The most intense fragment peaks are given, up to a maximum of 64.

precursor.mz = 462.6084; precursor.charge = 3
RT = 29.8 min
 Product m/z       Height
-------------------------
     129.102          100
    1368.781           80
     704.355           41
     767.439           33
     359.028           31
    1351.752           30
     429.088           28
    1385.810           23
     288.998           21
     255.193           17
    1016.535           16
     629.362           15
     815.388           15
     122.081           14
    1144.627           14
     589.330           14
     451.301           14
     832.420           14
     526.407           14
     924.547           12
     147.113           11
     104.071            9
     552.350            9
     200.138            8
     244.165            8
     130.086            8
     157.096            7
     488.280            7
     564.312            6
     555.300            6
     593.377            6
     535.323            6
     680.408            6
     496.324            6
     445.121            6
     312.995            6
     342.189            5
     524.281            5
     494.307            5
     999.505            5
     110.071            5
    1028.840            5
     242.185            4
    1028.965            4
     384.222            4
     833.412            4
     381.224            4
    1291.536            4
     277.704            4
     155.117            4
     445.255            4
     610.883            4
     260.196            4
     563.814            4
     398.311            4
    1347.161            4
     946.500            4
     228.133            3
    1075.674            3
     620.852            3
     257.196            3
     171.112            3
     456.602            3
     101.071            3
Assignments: 147.113 is y1, 260.196 is y2, 488.280 is y4, 589.330 is y5, 704.355 is y6, 832.420 is y7, 1016.535 is y9, 1144.627 is y10, 629.362 is y11^2, 242.185 is b2, 277.704 is b5^2, 563.814 is b10^2, 129.102 is y1-H2O, 130.086 is y1-NH3, 815.388 is y7-NH3, 999.505 is y9-NH3, 564.312 is y10-NH3^2, 620.852 is y11-NH3^2, 555.300 is b10-NH3^2, 456.602 is precursor-H2O^3, 1385.810 is precursor, 101.071 is Imm-Q
Proposed peptide: KLKAIQDTNNLK
Confidence: almost certain
Modifications: none; Error: -0.3 ppm; Explained intensity: 42%; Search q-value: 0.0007; Protein: Protein Njmu-R1 (C17orf75, Q9HAS0); Residues: 323-334; Residues the ladder does not order: A4-I5

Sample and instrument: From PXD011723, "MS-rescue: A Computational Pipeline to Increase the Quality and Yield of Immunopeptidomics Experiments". The analysed material came from Homo sapiens. No digest: the peptides were measured without adding a protease. MS instrument: Orbitrap Fusion Lumos.